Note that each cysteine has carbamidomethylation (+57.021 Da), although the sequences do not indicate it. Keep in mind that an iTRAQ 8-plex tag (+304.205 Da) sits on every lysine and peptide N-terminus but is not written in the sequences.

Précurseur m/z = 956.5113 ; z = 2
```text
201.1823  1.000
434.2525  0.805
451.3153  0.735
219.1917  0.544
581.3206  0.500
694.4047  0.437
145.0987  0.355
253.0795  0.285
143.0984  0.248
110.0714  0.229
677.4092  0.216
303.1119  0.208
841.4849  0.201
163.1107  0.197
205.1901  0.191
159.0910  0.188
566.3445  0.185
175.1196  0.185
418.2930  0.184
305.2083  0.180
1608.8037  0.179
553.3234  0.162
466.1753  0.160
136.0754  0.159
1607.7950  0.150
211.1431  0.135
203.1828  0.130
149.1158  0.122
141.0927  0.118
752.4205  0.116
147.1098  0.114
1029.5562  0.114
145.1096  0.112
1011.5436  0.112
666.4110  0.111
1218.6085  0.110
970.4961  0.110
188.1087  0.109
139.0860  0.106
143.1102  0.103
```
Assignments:
y1 451.3153
y2 566.3445
y3 752.4205
y5 970.4961
y7 1218.6085
b1 434.2525
b2 581.3206
b3 694.4047
b4 841.4849
b6 1029.5562
b6-H2O 1011.5436
a2 553.3234
a3 666.4110
W immonium 159.0910
Leading candidate: EFLFTSMWDK (confidence 0.99)
Elemental formula: C76[13C]14H134N18[15N]2O23S
Precursor mass error: +1.0 ppm
Share of listed intensity explained: 40%
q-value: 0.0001
Precursor neutral mass: 1911.008 Da
Cleavage: one end was not made by the enzyme
Stretches of unproven order: none

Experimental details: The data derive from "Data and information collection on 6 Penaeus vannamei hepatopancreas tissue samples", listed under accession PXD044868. The sample originates from Penaeus vannamei. Conditions of this sample: material: hepatopancreas; treatment: white spot syndrome virus infection; time: 12 h post infection. Digestion of the proteins employed trypsin. The peptides were measured on Q Exactive HF.